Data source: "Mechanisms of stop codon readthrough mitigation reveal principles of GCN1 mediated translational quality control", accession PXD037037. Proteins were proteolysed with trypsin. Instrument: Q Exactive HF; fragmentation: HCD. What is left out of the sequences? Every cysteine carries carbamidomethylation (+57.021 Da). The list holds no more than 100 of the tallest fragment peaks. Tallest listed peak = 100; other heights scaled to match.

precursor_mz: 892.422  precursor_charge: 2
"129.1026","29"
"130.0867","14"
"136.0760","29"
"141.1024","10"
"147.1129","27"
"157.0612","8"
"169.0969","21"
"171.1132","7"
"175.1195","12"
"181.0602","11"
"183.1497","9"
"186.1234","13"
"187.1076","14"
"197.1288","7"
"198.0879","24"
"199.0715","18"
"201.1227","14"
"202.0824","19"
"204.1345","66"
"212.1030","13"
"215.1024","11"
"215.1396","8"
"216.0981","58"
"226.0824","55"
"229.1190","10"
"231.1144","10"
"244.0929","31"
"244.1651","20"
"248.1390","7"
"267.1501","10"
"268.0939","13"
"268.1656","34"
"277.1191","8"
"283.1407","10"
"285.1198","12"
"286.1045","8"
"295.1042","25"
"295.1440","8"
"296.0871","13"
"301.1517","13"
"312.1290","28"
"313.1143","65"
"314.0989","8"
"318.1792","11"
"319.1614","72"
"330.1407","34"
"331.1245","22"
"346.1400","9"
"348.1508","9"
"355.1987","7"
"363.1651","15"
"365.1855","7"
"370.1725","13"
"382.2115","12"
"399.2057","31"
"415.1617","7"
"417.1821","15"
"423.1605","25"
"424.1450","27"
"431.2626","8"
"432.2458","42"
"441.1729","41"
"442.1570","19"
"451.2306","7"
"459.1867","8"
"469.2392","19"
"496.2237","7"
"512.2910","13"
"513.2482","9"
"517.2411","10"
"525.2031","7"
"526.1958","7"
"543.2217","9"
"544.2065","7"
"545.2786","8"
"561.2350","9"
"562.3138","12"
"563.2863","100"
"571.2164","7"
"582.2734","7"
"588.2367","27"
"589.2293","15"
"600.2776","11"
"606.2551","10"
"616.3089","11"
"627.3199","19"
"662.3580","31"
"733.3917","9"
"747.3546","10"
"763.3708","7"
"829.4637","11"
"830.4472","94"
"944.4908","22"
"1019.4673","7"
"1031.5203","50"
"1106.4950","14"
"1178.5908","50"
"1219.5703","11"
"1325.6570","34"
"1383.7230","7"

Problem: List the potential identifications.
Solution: ENSQFFSNPAVMIN[Deamidated]GK
Estimated confidence: 99%
Alternatives: none

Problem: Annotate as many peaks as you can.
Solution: 129.1026 y1-H2O; 130.0867 y1-NH3; 141.1024 PA-CO internal; 147.1129 y1; 169.0969 PA internal; 171.1132 AV internal; 186.1234 y2-H2O; 187.1076 y2-NH3; 201.1227 IN[Deamidated]-CO internal; 202.0824 NS internal; 204.1345 y2; 212.1030 NP internal; 216.0981 a2; 226.0824 b2-H2O; 229.1190 IN[Deamidated] internal; 231.1144 VM internal; 244.0929 b2; 267.1501 FF-CO internal; 268.1656 PAV internal; 283.1407 NPA internal; 295.1440 FF internal; 301.1517 y3-H2O; 312.1290 NSQ-H2O internal; 313.1143 b3-H2O; 314.0989 b3-NH3; 319.1614 y3; 330.1407 NSQ internal; 331.1245 b3; 363.1651 SQF internal; 370.1725 SNPA internal; 382.2115 NPAV internal; 399.2057 PAVM internal; 417.1821 MIN[Deamidated]G internal; 432.2458 y4; 441.1729 b4-H2O; 442.1570 b4-NH3; 459.1867 b4; 512.2910 PAVMI internal; 563.2863 y5; 588.2367 b5-H2O; 589.2293 b5-NH3; 606.2551 b5; 627.3199 PAVMIN[Deamidated] internal; 662.3580 y6; 733.3917 y7; 830.4472 y8; 944.4908 y9; 1031.5203 y10; 1178.5908 y11; 1325.6570 y12

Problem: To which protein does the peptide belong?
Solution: CUB_2 domain-containing protein (B0024.4, Q17420, Caenorhabditis elegans), residues 189 to 204.

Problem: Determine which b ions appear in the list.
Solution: b2, b3, b4 and b5.